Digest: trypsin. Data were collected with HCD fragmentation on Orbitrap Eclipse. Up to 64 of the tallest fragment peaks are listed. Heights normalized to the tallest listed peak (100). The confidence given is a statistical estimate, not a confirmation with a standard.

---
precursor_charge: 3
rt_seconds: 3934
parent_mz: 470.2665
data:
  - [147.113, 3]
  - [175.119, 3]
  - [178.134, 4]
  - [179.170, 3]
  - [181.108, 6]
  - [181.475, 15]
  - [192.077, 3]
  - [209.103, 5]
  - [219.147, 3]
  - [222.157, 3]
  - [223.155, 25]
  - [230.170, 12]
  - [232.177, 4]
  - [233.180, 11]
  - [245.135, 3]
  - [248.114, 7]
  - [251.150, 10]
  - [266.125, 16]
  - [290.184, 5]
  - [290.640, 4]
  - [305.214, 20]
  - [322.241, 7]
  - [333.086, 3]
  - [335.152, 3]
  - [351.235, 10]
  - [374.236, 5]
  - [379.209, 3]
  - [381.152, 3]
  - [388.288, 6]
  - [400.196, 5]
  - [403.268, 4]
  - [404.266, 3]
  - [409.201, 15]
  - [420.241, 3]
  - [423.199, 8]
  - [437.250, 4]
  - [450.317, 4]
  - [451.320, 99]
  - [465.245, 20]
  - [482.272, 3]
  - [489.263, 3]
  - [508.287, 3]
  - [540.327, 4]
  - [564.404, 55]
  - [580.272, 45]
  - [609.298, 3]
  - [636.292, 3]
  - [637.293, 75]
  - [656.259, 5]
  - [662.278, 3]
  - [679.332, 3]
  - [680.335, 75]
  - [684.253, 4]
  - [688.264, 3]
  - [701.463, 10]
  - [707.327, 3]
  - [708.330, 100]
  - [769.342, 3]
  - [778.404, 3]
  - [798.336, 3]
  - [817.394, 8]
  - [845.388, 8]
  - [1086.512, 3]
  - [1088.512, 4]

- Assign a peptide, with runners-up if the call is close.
  (tmtpro)-C(cam)DGAHIK(tmtpro) [very high, 99%]

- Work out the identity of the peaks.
  181.108 (int. AH-CO) | 209.103 (int. AH) | 223.155 (int. HI-CO) | 251.150 (int. HI) | 266.125 (int. GAH) | 305.214 (tag ion) | 351.235 (y3++) | 379.209 (int. GAHI) | 381.152 (int. DGAH) | 423.199 (b5++) | 437.250 (a1+) | 451.320 (y1+) | 465.245 (b1+) | 564.404 (y2+) | 580.272 (b2+) | 609.298 (a3+) | 637.293 (b3+) | 680.335 (a4+) | 701.463 (y3+) | 708.330 (b4+) | 817.394 (a5+) | 845.388 (b5+)

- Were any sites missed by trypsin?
  Zero.